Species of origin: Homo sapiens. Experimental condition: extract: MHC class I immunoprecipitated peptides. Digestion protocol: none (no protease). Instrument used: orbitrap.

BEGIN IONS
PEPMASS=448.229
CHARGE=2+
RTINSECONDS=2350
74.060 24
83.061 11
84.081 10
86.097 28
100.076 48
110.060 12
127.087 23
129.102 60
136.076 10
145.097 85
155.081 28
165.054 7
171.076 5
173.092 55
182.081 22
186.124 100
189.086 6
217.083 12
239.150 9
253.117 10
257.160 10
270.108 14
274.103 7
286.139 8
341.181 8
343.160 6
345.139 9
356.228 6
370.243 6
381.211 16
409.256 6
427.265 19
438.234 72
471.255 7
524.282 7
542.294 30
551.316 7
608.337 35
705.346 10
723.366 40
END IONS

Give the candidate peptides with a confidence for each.
ATDGIGKAY - high

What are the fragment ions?
internal-GK 186.124, a2 145.097, y4 438.234, b2 173.092, y7 723.366, y6 608.337, b2-18 155.081, imm(L/I) 86.097, imm(T) 74.060, y1 182.081, y3 381.211, b3-18 270.108, internal-TD 217.083, internal-GKA 257.160, imm(Y) 136.076, y7-18 705.346, y2 253.117, imm(K-17) 84.081, b4 345.139, internal-DGI 286.139, internal-TDG 274.103, y5 551.316, internal-TD-28 189.086, internal-DGIG 343.160, internal-IGKA 370.243, internal-GIGK 356.228

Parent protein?
Inactive hydroxysteroid dehydrogenase-like protein 1 (HSDL1, Q3SXM5), residues 75 to 83.

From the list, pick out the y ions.
y1, y2, y3, y4, y5, y6 and y7.

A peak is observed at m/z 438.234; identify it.
For m/z 438.234, the assignment is y4: the last 4 residues (GKAY), charge 1+.

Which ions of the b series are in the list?
b2 and b4.